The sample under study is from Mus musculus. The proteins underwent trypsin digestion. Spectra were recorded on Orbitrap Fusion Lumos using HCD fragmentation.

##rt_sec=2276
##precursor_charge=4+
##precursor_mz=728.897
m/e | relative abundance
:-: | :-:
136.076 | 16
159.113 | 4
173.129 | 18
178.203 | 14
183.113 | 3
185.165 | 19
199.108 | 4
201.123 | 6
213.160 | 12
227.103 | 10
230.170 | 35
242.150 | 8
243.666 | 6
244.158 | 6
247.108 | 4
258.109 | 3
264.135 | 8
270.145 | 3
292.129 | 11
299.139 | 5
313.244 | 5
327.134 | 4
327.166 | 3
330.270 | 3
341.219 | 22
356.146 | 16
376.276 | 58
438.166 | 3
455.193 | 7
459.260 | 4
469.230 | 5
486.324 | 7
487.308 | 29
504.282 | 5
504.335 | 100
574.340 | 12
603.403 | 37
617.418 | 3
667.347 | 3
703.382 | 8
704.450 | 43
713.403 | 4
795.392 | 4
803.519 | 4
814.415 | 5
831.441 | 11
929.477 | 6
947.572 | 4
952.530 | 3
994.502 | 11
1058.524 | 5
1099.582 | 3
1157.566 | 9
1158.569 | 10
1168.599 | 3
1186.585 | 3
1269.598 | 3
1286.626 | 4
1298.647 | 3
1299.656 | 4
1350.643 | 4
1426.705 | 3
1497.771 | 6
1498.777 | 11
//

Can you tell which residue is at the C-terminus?
Lysine, symbol K.

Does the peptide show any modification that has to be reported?
Yes, report a TMT 6/10/11-plex tag on K10 and a TMT 6/10/11-plex tag on K21.

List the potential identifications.
VLQYYQESEK[+229.1629]PEELGSVTVQK[+229.1629] (0.99)

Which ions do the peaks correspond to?
* 376.276 = y1+
* 504.335 = y2+
* 603.403 = y3+
* 704.450 = y4+
* 803.519 = y5+
* 947.572 = y7+
* 213.160 = b2+
* 341.219 = b3+
* 504.282 = b4+
* 667.347 = b5+
* 1497.771 = b10+
* 486.324 = y2-H2O+
* 487.308 = y2-NH3+
* 244.158 = y2-NH3++
* 185.165 = a2+
* 173.129 = int. VT-CO
* 183.113 = int. VT-H2O
* 199.108 = int. PE-CO
* 201.123 = int. VT
* 227.103 = int. PE
* 242.150 = int. LQ
* 258.109 = int. QE
* 264.135 = int. QY-CO
* 292.129 = int. QY
* 299.139 = int. YY-CO
* 327.134 = int. YY
* 356.146 = int. PEE
* 455.193 = int. QYY
* 469.230 = int. PEEL
* 574.340 = int. SEK[+229.1629]
* 703.382 = int. ESEK[+229.1629]
* 713.403 = int. EK[+229.1629]PE
* 136.076 = immonium Y
* 230.170 = cleaved tag

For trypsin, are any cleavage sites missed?
No site was missed.